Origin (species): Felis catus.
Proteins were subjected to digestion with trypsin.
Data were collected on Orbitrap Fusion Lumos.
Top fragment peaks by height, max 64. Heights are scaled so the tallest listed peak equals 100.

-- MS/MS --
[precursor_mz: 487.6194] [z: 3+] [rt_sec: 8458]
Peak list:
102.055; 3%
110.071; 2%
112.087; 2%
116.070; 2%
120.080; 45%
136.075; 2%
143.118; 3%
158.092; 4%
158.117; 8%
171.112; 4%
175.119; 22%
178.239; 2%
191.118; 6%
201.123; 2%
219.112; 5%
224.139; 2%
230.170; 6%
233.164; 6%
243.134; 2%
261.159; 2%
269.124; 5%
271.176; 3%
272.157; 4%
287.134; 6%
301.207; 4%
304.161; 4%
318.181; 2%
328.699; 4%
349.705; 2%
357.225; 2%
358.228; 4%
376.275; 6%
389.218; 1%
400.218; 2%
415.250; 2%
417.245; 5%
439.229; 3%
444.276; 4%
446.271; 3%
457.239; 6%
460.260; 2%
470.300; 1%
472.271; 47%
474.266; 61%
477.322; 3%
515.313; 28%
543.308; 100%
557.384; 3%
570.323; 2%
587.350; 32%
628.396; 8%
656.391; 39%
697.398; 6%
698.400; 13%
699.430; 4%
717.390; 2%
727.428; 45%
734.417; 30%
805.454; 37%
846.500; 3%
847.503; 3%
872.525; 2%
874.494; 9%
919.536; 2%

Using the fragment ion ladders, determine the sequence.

The precursor ion at m/z 487.6194 carries charge 3+, so its neutral mass is 1459.836 Da.

We read the y series from the C-terminus, starting from water plus a proton (19.018):
y1 175.119: +156.101 = R
y2 304.161: +129.042 = E
y3 417.245: +113.084 = L/I
y4 474.266: +57.021 = G
y5 587.350: +113.084 = L/I
y6 734.417: +147.067 = F
y7 805.454: +71.037 = A
Delta (MH+ - last y): 655.39 = an unassigned stretch

Series: b; read from: N-terminus; start: a proton (1.007):
b1 301.207: +300.200 = A with the terminal +229.16
b2 358.228: +57.021 = G
b3 472.271: +114.043 = N
b4 543.308: +71.037 = A
b5 656.391: +113.083 = L/I
b6 727.428: +71.037 = A
b7 874.494: +147.066 = F

Assigned peptide [+229.1629]-AGNALAFLGLER, theoretical mass 1459.835 Da. The masses do not tell L from I, so that choice is not read from the ladders.

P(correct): 0.99
Annotated peaks: y1 at 175.119, y2 at 304.161, y3 at 417.245, y4 at 474.266, y5 at 587.350, y6 at 734.417, y7 at 805.454, b1 at 301.207, b2 at 358.228, b3 at 472.271, b4 at 543.308, b5 at 656.391, b6 at 727.428, b7 at 874.494, y1-NH3 at 158.092, y2-NH3 at 287.134, y3-NH3 at 400.218, y4-NH3 at 457.239, y5-NH3 at 570.323, y6-NH3 at 717.390, a3 at 444.276, a4 at 515.313, a5 at 628.396, a6 at 699.430, a7 at 846.500, internal LG-CO at 143.118, internal LG at 171.112, internal AF-CO at 191.118, internal AF at 219.112, internal FL-CO at 233.164, internal LE at 243.134, internal FL at 261.159, internal FLG at 318.181, internal AFLG at 389.218, imm(E) at 102.055, imm(R-NH3) at 112.087, imm(F) at 120.080, intact tag at 230.170, a7 isotope at 847.503